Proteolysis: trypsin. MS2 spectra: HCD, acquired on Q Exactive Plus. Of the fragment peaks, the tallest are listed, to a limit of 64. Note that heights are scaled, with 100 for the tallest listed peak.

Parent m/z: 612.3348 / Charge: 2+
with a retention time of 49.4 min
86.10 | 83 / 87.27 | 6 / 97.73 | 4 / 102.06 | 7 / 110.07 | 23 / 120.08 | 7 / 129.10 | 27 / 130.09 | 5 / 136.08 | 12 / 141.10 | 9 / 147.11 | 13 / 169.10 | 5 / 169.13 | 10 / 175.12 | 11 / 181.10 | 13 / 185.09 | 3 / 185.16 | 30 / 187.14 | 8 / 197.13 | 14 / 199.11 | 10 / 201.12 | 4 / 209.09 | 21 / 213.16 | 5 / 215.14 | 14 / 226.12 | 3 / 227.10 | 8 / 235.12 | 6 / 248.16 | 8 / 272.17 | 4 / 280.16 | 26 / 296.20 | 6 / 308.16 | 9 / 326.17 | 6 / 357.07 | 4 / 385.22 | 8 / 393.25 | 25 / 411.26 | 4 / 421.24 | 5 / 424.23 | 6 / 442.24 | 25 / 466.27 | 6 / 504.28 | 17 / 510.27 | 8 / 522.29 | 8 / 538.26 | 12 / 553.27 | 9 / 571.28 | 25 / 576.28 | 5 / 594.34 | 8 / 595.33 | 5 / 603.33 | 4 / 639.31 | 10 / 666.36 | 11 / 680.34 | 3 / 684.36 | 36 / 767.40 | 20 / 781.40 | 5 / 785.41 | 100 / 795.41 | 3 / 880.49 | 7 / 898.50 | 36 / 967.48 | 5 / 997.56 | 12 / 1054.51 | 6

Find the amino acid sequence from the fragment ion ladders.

With m/z 612.3348 and charge 2+, the precursor has a neutral mass of 1222.655 Da.

Start at 19.018 (water plus a proton) and follow the y series from the C-terminus:
y1 147.11: +128.09 = K
y2 248.16: +101.05 = T
y3 385.22: +137.06 = H
y4 442.24: +57.02 = G
y5 571.28: +129.04 = E
y6 684.36: +113.08 = L/I
y7 785.41: +101.05 = T
y8 898.50: +113.09 = L/I
y9 997.56: +99.06 = V
Step from the final y ion to the whole peptide (MH+): 226.10 = a gap that fits E + P (order open)

The b ions, taken from the N-terminus, build up from a proton (1.007):
b2 227.10: +226.09 = a gap that fits E + P (order open)
b3 326.17: +99.07 = V

So far the sequence reads [226.09 Da]VLTLEGHTK, with masses in place of the unread parts. Mass does not tell L from I, so L stands for either.

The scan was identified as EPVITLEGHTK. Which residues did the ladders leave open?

EP weighs 226.095, for the gap of 226.09.
Total: 1222.656 Da calculated, 1222.655 Da from the precursor.

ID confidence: 99%
Peak labels: 86.10 immonium L/I | 102.06 a1+ | 110.07 immonium H | 129.10 y1-H2O+ | 130.09 y1-NH3+ | 147.11 y1+ | 169.13 internal PV-CO | 185.16 internal VI-CO | 187.14 internal IT-CO | 197.13 internal PV | 199.11 a2+ | 209.09 b2-H2O+ | 213.16 internal VI | 215.14 internal IT | 227.10 b2+ | 248.16 y2+ | 308.16 b3-H2O+ | 326.17 b3+ | 385.22 y3+ | 411.26 internal PVIT | 421.24 b4-H2O+ | 424.23 y4-H2O+ | 442.24 y4+ | 522.29 b5-H2O+ | 553.27 y5-H2O+ | 571.28 y5+ | 603.33 p-H2O++ | 684.36 y6+ | 767.40 y7-H2O+ | 785.41 y7+ | 880.49 y8-H2O+ | 898.50 y8+ | 997.56 y9+